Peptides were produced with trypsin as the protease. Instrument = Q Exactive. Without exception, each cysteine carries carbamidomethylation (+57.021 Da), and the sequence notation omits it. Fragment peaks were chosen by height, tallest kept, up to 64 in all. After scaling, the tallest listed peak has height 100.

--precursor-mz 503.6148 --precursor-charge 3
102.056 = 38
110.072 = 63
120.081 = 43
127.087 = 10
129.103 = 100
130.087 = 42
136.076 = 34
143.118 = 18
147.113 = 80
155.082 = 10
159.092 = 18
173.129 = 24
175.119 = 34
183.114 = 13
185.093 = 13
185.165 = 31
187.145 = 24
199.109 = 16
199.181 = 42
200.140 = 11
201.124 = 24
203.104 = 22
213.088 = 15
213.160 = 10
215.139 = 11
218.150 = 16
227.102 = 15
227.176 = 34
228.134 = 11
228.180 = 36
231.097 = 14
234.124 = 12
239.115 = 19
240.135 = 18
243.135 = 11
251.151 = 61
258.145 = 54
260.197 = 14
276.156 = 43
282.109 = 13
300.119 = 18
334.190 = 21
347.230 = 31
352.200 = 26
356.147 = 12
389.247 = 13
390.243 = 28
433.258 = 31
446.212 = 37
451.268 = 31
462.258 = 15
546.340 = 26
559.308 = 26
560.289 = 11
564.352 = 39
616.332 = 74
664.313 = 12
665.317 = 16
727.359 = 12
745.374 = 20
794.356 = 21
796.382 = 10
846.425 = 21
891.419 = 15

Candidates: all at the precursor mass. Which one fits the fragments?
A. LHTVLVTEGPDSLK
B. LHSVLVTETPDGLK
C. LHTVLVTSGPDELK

A, i.e. LHTVLVTEGPDSLK. Count of matched b and y ions: 12 for A, 3 for B and 9 for C.

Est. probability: 99%
Labelled peaks: 102.056 -> Imm-E; 110.072 -> Imm-H; 129.103 -> y1-H2O; 130.087 -> y1-NH3; 147.113 -> y1; 251.151 -> b2; 260.197 -> y2; 282.109 -> int(PDS-H2O); 300.119 -> int(PDS); 334.190 -> b3-H2O; 347.230 -> y3; 352.200 -> b3; 433.258 -> b4-H2O; 451.268 -> b4; 462.258 -> y4; 546.340 -> b5-H2O; 559.308 -> y5; 564.352 -> b5; 616.332 -> y6; 727.359 -> y7-H2O; 745.374 -> y7; 846.425 -> y8